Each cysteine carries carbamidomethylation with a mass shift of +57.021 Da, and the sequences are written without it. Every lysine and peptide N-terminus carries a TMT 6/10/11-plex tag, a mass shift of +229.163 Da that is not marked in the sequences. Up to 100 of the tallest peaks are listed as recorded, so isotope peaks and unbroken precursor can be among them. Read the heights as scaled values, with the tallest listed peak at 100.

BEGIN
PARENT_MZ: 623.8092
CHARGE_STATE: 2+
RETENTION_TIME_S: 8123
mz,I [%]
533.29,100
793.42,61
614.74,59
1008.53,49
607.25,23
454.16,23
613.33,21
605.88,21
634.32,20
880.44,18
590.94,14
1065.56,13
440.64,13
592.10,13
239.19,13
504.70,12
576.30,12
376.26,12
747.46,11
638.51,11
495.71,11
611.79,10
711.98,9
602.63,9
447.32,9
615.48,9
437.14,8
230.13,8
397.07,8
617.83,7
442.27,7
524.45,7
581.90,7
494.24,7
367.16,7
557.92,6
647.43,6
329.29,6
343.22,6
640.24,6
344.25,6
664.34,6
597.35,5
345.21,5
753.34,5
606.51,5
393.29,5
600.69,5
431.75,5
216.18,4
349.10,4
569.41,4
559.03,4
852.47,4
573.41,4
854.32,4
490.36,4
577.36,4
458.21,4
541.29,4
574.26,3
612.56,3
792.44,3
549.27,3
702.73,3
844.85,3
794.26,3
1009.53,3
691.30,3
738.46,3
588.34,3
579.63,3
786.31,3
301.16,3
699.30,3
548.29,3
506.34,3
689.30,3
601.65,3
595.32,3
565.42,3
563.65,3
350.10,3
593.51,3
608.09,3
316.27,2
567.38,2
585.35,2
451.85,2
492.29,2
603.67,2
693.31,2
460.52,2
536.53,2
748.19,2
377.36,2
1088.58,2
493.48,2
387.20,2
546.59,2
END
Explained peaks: 239.19 (y2), 367.16 (y3), 454.16 (y4), 640.24 (y6), 753.34 (y7), 854.32 (y8), 393.29 (b1), 494.24 (b2), 607.25 (b3), 664.34 (b4), 793.42 (b5), 880.44 (b6), 1008.53 (b7), 1065.56 (b8), 349.10 (y3-H2O), 437.14 (y4-NH3), 852.47 (a6), 614.74 (precursor-H2O 2+), 608.09 (b3 iso1), 794.26 (b5 iso1), 1009.53 (b7 iso1)
Candidate: YTLGESQGY, 99%
Molecular formula: C53[13C]4H84N11[15N]O19; Calculated monoisotopic mass: 1245.6080 Da; Mass error: -3.3 ppm; Matched intensity: 37%; Bond coverage: 8 of 8; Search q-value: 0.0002; Organism: Rattus norvegicus; Neutral mass: 1245.604 Da; Peptide ends: one end was not made by the enzyme; Residues the ladder does not order: none

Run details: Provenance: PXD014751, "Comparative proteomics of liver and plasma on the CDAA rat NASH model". The sample was obtained from Rattus norvegicus. Conditions of this sample: strain: Han Wistar (RjHan:WI); time: 12 weeks on diet; diet: CDAA and CSAA animals mixed in one TMT plex. Enzymatic digestion was performed using trypsin. The instrument was Orbitrap Fusion Lumos, and the fragmentation method was CID. Low-resolution MS/MS; allow 0.5 m/z on fragment masses.